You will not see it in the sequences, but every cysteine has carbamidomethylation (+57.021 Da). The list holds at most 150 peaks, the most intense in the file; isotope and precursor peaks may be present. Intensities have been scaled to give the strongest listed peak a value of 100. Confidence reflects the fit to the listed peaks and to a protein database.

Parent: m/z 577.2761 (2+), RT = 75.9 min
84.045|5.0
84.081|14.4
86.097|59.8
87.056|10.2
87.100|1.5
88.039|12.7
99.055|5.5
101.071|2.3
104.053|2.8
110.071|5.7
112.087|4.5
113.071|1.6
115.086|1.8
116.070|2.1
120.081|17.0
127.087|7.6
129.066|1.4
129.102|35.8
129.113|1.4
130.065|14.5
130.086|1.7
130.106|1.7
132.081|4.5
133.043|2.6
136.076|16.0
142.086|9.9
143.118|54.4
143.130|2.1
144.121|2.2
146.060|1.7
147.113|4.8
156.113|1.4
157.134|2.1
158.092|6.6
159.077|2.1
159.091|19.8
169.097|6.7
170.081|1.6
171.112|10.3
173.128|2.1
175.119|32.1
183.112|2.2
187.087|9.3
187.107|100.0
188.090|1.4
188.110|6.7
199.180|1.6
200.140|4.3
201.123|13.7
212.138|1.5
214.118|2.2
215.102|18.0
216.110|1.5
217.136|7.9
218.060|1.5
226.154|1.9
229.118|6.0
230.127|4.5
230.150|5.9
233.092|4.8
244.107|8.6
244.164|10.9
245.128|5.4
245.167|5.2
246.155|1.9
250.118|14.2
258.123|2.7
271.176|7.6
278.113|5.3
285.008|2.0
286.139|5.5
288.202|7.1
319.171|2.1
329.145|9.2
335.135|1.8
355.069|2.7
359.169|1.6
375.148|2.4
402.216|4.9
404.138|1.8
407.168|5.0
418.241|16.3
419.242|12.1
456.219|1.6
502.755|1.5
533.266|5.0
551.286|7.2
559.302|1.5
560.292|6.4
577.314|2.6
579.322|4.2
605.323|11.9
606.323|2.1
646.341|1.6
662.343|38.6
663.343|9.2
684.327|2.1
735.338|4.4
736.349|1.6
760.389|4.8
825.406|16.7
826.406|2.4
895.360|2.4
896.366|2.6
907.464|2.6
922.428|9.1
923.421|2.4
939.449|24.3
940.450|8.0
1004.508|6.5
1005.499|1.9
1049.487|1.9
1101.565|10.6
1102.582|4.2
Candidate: DVNYGWMLR
Posterior probability: 50%
Other possibilities: DVNYGWMIR [50%]
Observed mass: 1152.538 Da
Peaks accounted for under the best match:
immonium L/I: 86.097
immonium N: 87.056
immonium L/I iso1: 87.100
a1: 88.039
immonium M: 104.053
immonium R-NH3: 112.087
immonium R: 129.113
immonium Y: 136.076
y1-NH3: 158.092
immonium W: 159.091
y1: 175.119
a2: 187.107
a2 iso1: 188.110
int(VN): 214.118
b2: 215.102
int(GW): 244.107
int(NY-CO): 250.118
y2-NH3: 271.176
int(NY): 278.113
y2: 288.202
b3: 329.145
int(NYG): 335.135
int(GWM): 375.148
y3-NH3: 402.216
int(YGW): 407.168
y4: 605.323
y4 iso1: 606.323
y5: 662.343
y5 iso1: 663.343
y6: 825.406
y6 iso1: 826.406
y7-NH3: 922.428
y7: 939.449
y7 iso1: 940.450

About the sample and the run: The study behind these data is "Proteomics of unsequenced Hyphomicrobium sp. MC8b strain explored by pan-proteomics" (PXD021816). The sample was taken from Hyphomicrobium sp. MC8b. Recorded for this sample: strain: MC8b; material: cells; medium: mineral minimal medium; time: exponential phase; genome: PRJEB40967. The protein sample was treated with trypsin for digestion. The data come from Q Exactive HF.